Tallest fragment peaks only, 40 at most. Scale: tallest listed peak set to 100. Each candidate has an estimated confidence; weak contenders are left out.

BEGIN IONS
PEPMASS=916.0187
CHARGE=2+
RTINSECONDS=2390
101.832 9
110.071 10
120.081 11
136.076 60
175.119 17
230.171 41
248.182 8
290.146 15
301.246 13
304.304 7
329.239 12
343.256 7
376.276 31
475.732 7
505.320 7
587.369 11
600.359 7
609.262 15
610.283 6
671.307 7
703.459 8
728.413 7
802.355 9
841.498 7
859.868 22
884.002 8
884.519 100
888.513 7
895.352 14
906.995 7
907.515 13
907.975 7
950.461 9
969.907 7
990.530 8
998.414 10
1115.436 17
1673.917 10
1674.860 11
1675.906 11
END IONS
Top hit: [+229.1629]-LQEQLGN[+0.9840]DVVEK[+229.1629] (prob. 90%)
Modified residues: a TMT 6/10/11-plex tag on the N-terminus, deamidation on N7 and a TMT 6/10/11-plex tag on K12 | Chemical formula: C74[13C]8H137N17[15N]2O27 | Monoisotopic mass: 1830.0140 Da | Cleavages seen: 7 of 11 | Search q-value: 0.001 | Species: Rattus norvegicus | Precursor neutral mass: 1830.023 Da
Interpreted peaks: 376.276 (y1 +K[+229.1629]), 505.320 (y2 +E), 703.459 (y4 +VV), 990.530 (y7 +GN[+0.9840]D), 343.256 (b1 +[+229.1629]-L), 600.359 (b3 +QE), 728.413 (b4 +Q), 841.498 (b5 +L), 587.369 (y3-NH3), 907.515 (precursor-NH3²⁺), 230.171 (whole tag)

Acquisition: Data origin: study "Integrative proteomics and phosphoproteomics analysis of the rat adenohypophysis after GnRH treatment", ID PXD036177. The biological source of the sample is Rattus norvegicus. The sample: material: adenohypophysis; multiplexed conditions: negative control and GnRH (gonadorelin) treated. The peptides result from digestion with trypsin. MS/MS on Q Exactive HF, fragmentation by HCD.